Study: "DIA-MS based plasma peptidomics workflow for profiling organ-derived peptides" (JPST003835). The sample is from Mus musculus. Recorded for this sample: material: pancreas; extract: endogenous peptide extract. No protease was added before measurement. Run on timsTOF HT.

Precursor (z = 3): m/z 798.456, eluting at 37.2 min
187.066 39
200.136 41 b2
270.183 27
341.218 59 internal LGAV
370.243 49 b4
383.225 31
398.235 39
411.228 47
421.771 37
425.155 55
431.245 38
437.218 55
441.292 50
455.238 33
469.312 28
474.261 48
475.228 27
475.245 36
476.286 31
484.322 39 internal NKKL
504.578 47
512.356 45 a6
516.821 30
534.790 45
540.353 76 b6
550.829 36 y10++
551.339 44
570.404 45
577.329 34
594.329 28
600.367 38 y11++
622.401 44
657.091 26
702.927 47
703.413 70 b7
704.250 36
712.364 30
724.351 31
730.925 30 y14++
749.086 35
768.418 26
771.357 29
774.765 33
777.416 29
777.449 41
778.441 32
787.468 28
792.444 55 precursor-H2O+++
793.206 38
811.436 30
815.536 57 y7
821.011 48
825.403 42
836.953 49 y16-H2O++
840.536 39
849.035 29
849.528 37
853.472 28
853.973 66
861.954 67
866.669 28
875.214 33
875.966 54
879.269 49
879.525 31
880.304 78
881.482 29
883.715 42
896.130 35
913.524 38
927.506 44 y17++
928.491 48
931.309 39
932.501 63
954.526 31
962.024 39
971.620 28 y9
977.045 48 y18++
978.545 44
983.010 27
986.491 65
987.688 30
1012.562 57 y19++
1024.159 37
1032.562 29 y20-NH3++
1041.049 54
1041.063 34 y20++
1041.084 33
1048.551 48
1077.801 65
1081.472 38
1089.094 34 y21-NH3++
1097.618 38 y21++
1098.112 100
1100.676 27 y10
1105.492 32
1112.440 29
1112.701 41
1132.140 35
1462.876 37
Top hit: AKLGAVYTEGGFVEGVNKKLSLL
Confidence: firm
Not ruled out: none found
Elemental formula: C110H181N27O32; Explained intensity: 24%; Bond coverage: 11 of 22; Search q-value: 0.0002; Observed mass: 2392.346 Da